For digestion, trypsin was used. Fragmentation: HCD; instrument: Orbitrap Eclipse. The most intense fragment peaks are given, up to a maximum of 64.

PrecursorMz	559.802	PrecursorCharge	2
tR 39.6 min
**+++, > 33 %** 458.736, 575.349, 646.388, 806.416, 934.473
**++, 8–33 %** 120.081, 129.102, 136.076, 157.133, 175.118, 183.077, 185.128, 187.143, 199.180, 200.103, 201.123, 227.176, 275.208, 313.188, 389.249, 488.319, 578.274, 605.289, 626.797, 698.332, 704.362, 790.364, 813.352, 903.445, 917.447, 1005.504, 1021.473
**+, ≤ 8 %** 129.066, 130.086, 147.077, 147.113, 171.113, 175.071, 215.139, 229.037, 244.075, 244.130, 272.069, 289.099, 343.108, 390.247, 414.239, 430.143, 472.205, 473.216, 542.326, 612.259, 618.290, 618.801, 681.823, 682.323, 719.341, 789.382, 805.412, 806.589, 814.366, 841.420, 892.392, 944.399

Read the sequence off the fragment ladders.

The precursor at m/z 559.802, charge 2+, has a neutral mass of 1117.589 Da.

y series, reading in from the C-terminus, initial value water plus a proton (19.018):
y1 175.118: +156.100 = R
y3 389.249: +214.131 = tentatively L/I + T, order unknown
y4 488.319: +99.070 = V
y5 575.349: +87.030 = S
y6 646.388: +71.039 = A
y7 806.416: +160.028 = C(+57.02)
y8 934.473: +128.057 = Q
y9 1005.504: +71.031 = A
Subtract the last y ion from the whole peptide (MH+): 113.09 = L/I

b series, reading in from the N-terminus, initial value a proton (1.007):
b2 185.128: +184.121 = tentatively A + L/I, order unknown
b3 313.188: +128.060 = Q
b4 473.216: +160.028 = C(+57.02)

From these steps alone: LAQC[+57.0215]ASV[214.131]R. Leu and Ile weigh the same, so both are written L.

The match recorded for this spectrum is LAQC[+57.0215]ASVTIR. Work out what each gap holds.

Gap 214.131 -> TI (214.132)
The peptide's calculated mass is 1117.591 Da.

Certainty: confident
Assignments: {"a2": 157.13, "y1": 175.12, "b2": 185.13, "TI-CO internal": 187.14, "AQ internal": 200.10, "VT internal": 201.12, "TI internal": 215.14, "b3": 313.19, "y3": 389.25, "y8-H2O^2+": 458.74, "b4": 473.22, "y4": 488.32, "y5": 575.35, "y6": 646.39, "y7": 806.42, "b8-NH3": 814.37, "y8-NH3": 917.45, "y8": 934.47, "y9": 1005.50}